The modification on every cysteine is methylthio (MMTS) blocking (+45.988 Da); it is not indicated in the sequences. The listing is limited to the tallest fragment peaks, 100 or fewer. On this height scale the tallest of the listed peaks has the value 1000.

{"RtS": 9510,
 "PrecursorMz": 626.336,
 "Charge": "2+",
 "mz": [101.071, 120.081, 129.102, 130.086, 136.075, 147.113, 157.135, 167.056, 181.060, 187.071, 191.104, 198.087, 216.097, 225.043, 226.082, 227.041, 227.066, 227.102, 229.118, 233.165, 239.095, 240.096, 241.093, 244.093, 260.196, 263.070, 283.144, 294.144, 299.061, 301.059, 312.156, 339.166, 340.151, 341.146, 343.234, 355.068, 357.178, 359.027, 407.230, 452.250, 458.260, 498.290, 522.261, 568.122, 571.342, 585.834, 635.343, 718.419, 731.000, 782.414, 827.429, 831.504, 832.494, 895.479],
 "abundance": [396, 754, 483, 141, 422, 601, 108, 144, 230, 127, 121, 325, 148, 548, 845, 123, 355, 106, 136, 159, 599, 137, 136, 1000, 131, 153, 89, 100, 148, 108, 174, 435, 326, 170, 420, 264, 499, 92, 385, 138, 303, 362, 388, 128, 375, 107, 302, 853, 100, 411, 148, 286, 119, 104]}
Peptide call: QDLLFLDM[+15.9949]LK
Conf.: 99%
Next best: none close
Matched intensity: 59%; Protein: Serine-protein kinase ATM (ATM, Q13315); Position in protein: 893-902; Protein's organism: Homo sapiens; Measured neutral mass: 1250.657 Da; Order taken from the database: Q1-D2
Annotation:
147.113 y1
260.196 y2
407.230 y3
522.261 y4
635.343 y5
782.414 y6
895.479 y7
244.093 b2
357.178 b3
129.102 y1-H2O
130.086 y1-NH3
343.234 y3-CH4SO
458.260 y4-CH4SO
571.342 y5-CH4SO
226.082 b2-H2O
227.066 b2-NH3
339.166 b3-H2O
340.151 b3-NH3
452.250 b4-H2O
827.429 b7-H2O
101.071 a1
216.097 a2
229.118 DL internal
263.070 DM[+15.9949] internal
120.081 imm F

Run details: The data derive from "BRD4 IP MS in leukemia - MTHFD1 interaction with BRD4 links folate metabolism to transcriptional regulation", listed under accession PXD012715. The biological material was derived from Homo sapiens. Sample conditions: strain: MV4-11; material: nuclear extract of leukemia cells; treatment: anti-BRD4 pull-down; extract: BRD4 immunopurification, on-bead digest. Protein cleavage by trypsin. Instrument: Q Exactive, HCD.